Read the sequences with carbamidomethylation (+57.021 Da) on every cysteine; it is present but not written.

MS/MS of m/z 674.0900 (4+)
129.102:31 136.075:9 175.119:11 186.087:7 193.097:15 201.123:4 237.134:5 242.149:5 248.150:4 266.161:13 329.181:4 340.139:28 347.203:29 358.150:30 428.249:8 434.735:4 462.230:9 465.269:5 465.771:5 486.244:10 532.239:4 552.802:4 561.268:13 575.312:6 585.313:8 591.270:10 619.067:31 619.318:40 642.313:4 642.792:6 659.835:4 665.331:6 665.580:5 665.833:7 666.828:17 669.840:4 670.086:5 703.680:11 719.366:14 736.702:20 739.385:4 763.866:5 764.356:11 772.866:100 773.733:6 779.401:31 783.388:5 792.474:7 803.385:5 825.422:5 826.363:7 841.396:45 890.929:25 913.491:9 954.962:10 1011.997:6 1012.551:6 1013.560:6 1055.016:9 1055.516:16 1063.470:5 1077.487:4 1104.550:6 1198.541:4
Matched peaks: y14++ 772.866 | y15++ 841.396 | y22++++ iso1 619.318 | y22++++ 619.067 | y21+++ 779.401 | b3+ 358.150 | y3+ 347.203 | b3-H2O+ 340.139 | y16++ 890.929 | y20+++ 736.702 | y12++ 666.828 | y19++ iso1 1055.516 | a2+ 193.097 | y6+ 719.366 | internal HK 266.161 | y15+++ 561.268 | y14-NH3++ 764.356 | y1+ 175.119 | y19+++ 703.680 | b4+ 486.244 | y17++ 954.962 | y5+ 591.270 | y19++ 1055.016 | y4+ 462.230 | Imm-Y 136.075 | b8+ 913.491 | b5+ 585.313 | internal VSLQ 428.249 | b9+ iso1 1013.560 | b9+ 1012.551 | y20++ 1104.550 | b10++ 575.312 | internal VH 237.134 | internal LQ 242.149 | y14-H2O++ 763.866 | internal SLQ 329.181 | y10+ 1077.487 | y23++++ 659.835 | internal SL 201.123
Candidates, best first:
* GYHKVSLQVHPDRVGEGDKEDATR	99%
Formula: C114H181N37O39
Precursor mass error: -0.3 ppm
Cleavages seen: 16 of 23
Source protein: DnaJ homolog subfamily C member 9 (DNAJC9, Q8WXX5)
Residues: 34-57
Taxon: Homo sapiens
Order taken from the database: S6-L7, P11-D12, R13-V14, G15-D18, A22-T23

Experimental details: The biological material was derived from Homo sapiens. Sample details: clinical group: histologically normal; time: fetal; material: heart; extract: basic reversed-phase peptide fractionation; method: basic reversed-phase fractionation, LTQ Orbitrap Elite; fraction: 23. Peptides were generated by digestion with trypsin. Fragmentation was done with HCD.